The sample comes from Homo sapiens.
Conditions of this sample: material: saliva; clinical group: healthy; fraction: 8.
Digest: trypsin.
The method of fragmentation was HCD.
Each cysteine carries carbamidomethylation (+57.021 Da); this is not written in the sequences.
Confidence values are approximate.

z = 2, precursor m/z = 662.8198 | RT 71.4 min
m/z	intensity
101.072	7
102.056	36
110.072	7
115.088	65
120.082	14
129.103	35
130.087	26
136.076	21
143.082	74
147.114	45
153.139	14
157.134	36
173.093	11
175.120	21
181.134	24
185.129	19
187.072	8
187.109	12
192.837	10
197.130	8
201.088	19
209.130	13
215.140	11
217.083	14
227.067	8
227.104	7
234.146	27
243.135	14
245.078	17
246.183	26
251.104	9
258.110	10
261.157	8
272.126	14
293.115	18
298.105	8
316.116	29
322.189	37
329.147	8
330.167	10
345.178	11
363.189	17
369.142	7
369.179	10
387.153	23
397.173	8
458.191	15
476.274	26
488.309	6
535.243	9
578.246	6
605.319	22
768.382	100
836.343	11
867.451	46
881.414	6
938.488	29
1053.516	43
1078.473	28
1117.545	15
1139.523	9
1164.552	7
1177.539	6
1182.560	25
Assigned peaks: 147.114 [y1 +K]; 234.146 [y2 +S]; 363.189 [y3 +Q[Deamidated]]; 476.274 [y4 +L]; 605.319 [y5 +E]; 768.382 [y6 +Y]; 867.451 [y7 +V]; 938.488 [y8 +A]; 1053.516 [y9 +D]; 1182.560 [y10 +E]; 143.082 [b2 +AA]; 272.126 [b3 +E]; 387.153 [b4 +D]; 458.191 [b5 +A]; 129.103 [y1-H2O]; 130.087 [y1-NH3]; 345.178 [y3-H2O]; 1164.552 [y10-H2O]; 369.142 [b4-H2O]; 115.088 [a2]; 173.093 [internal AE-CO]; 187.072 [internal DA]; 201.088 [internal AE]; 215.140 [internal EL-CO]; 217.083 [internal Q[Deamidated]S]; 227.067 [internal ED-H2O]; 243.135 [internal EL]; 245.078 [internal ED]; 293.115 [internal YE]; 298.105 [internal AED-H2O]; 316.116 [internal AED]; 330.167 [internal LQ[Deamidated]S]; 535.243 [internal YELQ[Deamidated]]; 102.056 [imm E]; 136.076 [imm Y]
Plausible peptides:
1) AAEDAVYELQ[Deamidated]SK (confidence 0.99)
Modified residues: deamidation on Q10
Elemental formula: C57H89N13O23
Precursor mass error: +4.2 ppm
Intensity explained: 69%
Backbone bonds with an ion: 10 of 11
Source protein: Envoplakin (EVPL, Q92817)
Location: 1346-1357
Protein's organism: Homo sapiens
Observed mass: 1323.625 Da
Residues the ladder does not order: none